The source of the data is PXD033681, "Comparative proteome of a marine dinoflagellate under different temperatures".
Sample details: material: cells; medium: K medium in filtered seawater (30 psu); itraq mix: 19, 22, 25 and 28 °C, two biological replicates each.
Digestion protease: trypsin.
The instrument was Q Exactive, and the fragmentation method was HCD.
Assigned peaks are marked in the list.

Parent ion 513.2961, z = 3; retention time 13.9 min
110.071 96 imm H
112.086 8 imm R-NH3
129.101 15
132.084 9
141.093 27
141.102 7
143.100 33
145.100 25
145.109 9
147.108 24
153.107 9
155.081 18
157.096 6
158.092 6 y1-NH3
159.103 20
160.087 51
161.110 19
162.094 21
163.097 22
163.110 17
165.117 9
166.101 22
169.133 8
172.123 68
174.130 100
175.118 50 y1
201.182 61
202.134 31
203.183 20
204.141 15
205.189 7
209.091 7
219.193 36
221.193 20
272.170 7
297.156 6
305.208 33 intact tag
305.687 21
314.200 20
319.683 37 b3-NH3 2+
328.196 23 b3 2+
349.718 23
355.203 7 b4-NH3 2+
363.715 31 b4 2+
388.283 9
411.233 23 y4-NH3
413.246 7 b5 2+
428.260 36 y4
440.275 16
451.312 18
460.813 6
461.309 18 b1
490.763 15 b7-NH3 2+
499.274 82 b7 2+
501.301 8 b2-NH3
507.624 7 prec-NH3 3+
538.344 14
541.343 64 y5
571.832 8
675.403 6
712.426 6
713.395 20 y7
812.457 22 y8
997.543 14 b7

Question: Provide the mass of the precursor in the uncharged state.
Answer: 1536.866 Da, calculated as (m/z − 1.00728) × 3.

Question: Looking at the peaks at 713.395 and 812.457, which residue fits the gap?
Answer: The difference is 99.062, which corresponds to valine (V), residue mass 99.068.

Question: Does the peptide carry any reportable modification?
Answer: Yes, modified as follows: an iTRAQ 8-plex tag on the N-terminus.

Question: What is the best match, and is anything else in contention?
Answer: [iTRAQ8plex]-RGHAVGDIPGVR
ID confidence: 0.90

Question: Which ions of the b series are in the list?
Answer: b1, b3, b4, b5 and b7.

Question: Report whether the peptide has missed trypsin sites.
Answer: 1 altogether: after R1.